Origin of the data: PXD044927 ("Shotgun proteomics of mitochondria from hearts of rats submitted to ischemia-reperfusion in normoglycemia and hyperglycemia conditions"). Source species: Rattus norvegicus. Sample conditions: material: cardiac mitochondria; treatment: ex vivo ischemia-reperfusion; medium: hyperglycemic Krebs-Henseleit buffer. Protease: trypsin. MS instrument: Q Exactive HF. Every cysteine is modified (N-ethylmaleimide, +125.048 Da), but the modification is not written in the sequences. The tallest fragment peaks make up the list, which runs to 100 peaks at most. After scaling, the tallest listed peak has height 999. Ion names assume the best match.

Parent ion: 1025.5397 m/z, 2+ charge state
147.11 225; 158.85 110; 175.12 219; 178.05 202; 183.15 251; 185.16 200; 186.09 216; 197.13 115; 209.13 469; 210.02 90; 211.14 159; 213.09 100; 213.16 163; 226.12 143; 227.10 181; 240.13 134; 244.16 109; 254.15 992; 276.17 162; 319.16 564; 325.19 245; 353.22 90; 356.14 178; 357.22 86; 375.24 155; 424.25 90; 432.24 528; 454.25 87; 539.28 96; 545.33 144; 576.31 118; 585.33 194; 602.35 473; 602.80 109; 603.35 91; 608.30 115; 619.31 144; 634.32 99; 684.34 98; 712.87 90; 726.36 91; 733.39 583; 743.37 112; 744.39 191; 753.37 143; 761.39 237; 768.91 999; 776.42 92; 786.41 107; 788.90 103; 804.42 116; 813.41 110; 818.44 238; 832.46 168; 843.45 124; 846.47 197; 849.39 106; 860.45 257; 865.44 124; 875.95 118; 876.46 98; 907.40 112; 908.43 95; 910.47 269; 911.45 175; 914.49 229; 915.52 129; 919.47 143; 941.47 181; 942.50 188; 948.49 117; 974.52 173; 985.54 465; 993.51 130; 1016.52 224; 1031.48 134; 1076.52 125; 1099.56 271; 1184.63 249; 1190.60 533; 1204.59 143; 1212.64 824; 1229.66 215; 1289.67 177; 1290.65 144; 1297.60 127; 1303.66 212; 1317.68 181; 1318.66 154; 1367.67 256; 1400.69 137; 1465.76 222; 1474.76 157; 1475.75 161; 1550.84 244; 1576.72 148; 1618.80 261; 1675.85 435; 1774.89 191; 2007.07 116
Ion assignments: y1 +K at 147.11, y3 +GD at 319.16, y4 +L at 432.24, y5 +L at 545.33, y6 +G at 602.35, y7 +M at 733.39, y8 +I at 846.47, y9 +Q at 974.52, y11 +SE at 1190.60, y12 +V at 1289.67, y14 +GQ at 1474.76, y17 +GGS at 1675.85, y18 +V at 1774.89, b2 +KF at 276.17, b3 +V at 375.24, b6 +GGS at 576.31, b8 +GQ at 761.39, b9 +V at 860.45, b11 +SE at 1076.52, b12 +Q at 1204.59, b12²⁺ at 602.80, b13 +I at 1317.68, b15²⁺ +MG at 753.37, b16 +L at 1618.80, y6-NH3 at 585.33, y13-NH3 at 1400.69, b3-H2O at 357.22, b8-H2O at 743.37, a9 at 832.46, parent-H2O²⁺ at 1016.52, y14+i at 1475.75
Possible peptides:
1) KFVGGSGQVSEQIMGLLGDK	0.99
Modified residues: none
Elemental formula: C89H148N24O29S
Error: +4.1 ppm
Share of listed intensity explained: 35%
Backbone bonds with an ion: 13 of 19
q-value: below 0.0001
Protein: Amine oxidase [flavin-containing] A (Maoa, P21396)
Taxon: Rattus norvegicus